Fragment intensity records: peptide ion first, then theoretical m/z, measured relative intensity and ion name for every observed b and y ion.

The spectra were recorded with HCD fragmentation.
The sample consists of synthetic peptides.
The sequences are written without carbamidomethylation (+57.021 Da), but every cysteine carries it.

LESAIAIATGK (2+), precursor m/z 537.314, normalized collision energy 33
147.11 14 y1
204.13 9 y2
243.13 49 b2
305.18 26 y3
330.17 9 b3
376.22 33 y4
401.20 6 b4
489.30 22 y5
514.29 2 b5
560.34 48 y6
585.32 2 b6
673.42 33 y7
744.46 16 y8
831.49 100 y9
960.54 21 y10

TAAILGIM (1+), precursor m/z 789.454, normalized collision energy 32
150.06 5 y1
173.09 14 b2
244.13 100 b3
263.14 10 y2
320.16 7 y3
357.21 70 b4
433.25 14 y4
470.30 7 b5
527.32 43 b6

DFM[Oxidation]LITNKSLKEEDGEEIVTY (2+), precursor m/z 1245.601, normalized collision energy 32
182.08 3 y1
263.10 9 b2
283.13 14 y2
410.14 100 b3
523.22 51 b4
636.31 15 b5
737.35 8 b6
783.40 3 b13^2
840.91 8 b14^2
851.40 3 b7
933.94 4 b16^2
984.49 3 y17^2
998.46 19 b17^2
1055.01 7 b18^2
1066.52 6 b9
1104.54 4 b19^2
1179.61 6 b10

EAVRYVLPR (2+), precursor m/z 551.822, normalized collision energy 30
175.12 41 y1
201.09 19 b2
272.17 33 y2
385.26 25 y3
456.26 11 b4
484.32 27 y4
487.30 100 y8^2
619.32 5 b5
647.39 53 y5
718.39 22 b6
803.49 20 y6
831.47 77 b7
928.53 20 b8

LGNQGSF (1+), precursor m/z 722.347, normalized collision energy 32
166.09 32 y1
171.11 31 b2
253.12 17 y2
285.16 100 b3
413.21 58 b4
438.20 29 y4
470.24 27 b5
557.27 22 b6

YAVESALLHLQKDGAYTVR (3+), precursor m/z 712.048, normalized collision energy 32
175.12 25 y1
235.11 100 b2
334.18 11 b3
375.24 5 y3
455.24 5 y8^2
463.22 2 b4
519.27 2 y9^2
538.30 4 y4
575.81 3 y10^2
609.34 3 y5
621.29 3 b6
644.34 43 y11^2
666.36 38 y6
700.89 24 y12^2
757.43 18 y13^2
781.38 23 y7
792.95 23 y14^2
836.46 70 y15^2
900.98 73 y16^2
909.48 23 y8
950.52 53 y17^2
986.04 22 y18^2
1037.54 40 y9
1150.62 38 y10
1287.68 29 y11
1400.76 7 y12

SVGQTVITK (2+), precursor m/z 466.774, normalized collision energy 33
147.11 20 y1
187.11 46 b2
244.13 6 b3
248.16 43 y2
361.24 43 y3
460.31 11 y4
561.36 29 y5
689.42 6 y6
746.44 100 y7

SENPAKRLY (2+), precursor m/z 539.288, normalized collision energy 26
182.08 3 y1
217.08 30 b2
295.17 3 y2
331.12 16 b3
374.23 22 y6^2
392.21 4 b7^2
428.18 2 b4
431.25 100 y7^2
448.75 15 b8^2
451.27 10 y3
495.77 7 y8^2
499.21 2 b5
579.36 7 y4
650.40 7 y5
747.45 69 y6
783.41 2 b7
861.49 18 y7

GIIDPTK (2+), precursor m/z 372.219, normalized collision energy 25
147.11 4 y1
171.11 21 b2
248.16 5 y2
284.20 1 b3
287.17 4 y5^2
345.21 81 y3
460.24 24 y4
573.32 100 y5

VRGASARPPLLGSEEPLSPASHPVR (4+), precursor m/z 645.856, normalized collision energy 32
175.12 3 y1
298.17 7 y5^2
333.69 2 y6^2
349.71 1 b7^2
371.24 11 y3
382.21 25 y7^2
425.73 13 y8^2
503.30 2 b10^2
508.30 7 y4
530.80 5 y10^2
559.84 5 b11^2
588.35 5 b12^2
595.33 10 y5
606.67 3 b18^3
631.87 6 b13^2
666.37 9 y6
696.39 25 b14^2
698.41 1 b7
760.91 100 b15^2
763.42 44 y7
809.44 2 b16^2
850.45 22 y8
865.98 16 b17^2
909.50 15 b18^2
963.54 4 y9
993.54 1 b20^2
1037.06 2 b21^2
1060.59 2 y10